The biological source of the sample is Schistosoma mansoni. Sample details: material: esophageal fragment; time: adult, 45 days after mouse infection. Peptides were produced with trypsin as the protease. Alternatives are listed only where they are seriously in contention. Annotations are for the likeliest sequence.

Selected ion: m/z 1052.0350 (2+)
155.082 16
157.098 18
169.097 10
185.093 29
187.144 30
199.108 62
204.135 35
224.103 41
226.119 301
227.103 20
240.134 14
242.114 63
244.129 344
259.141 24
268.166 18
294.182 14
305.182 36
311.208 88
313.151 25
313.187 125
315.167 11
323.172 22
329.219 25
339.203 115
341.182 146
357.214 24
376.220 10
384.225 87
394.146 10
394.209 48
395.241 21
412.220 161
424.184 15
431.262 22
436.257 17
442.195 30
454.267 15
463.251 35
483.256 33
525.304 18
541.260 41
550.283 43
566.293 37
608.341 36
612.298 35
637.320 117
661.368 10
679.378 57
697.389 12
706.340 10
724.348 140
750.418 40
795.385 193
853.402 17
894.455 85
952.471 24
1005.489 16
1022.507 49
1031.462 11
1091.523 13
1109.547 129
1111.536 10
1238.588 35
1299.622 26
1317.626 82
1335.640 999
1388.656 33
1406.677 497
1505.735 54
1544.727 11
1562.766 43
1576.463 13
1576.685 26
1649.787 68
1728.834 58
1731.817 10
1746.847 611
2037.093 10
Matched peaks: y14 at 1335.64 | y19 at 1746.85 | y15 at 1406.68 | b3 at 244.13 | b3-H2O at 226.12 | y9 at 795.39 | int. PSGVA at 412.22 | int. PSGV at 341.18 | y8 at 724.35 | y12 at 1109.55 | y7 at 637.32 | b4-H2O at 339.20 | y10 at 894.46 | y14-H2O at 1317.63 | y18 at 1649.79 | int. PSG at 242.11 | int. PE-CO at 199.11 | y19-H2O at 1728.83 | b8-H2O at 679.38 | y16 at 1505.74 | y11 at 1022.51 | y6 at 550.28 | y17 at 1562.77 | int. PESQV at 541.26 | int. PSG-H2O at 224.10 | b9-H2O at 750.42 | y3 at 305.18 | y5 at 463.25 | int. PESQVA at 612.30 | y2 at 204.14 | y13 at 1238.59 | y15-H2O at 1388.66 | int. PESQ at 442.20 | int. PS at 185.09 | a4 at 329.22 | b4 at 357.21 | int. PE at 227.10 | int. GV at 157.10 | int. VAP at 268.17 | b5-H2O at 436.26 | y11-NH3 at 1005.49 | b5 at 454.27 | b8 at 697.39 | int. SQV at 315.17 | y4 at 376.22 | y8-H2O at 706.34 | int. AP at 169.10
Call: AATLPSGVAPESQVASSSSATGK (prob. 99%)
Mods: none
Calculated mass: 2102.0491 Da
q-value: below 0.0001
Protein: Spectrin beta chain (A0A3Q0KNV9)
Taxon: Schistosoma mansoni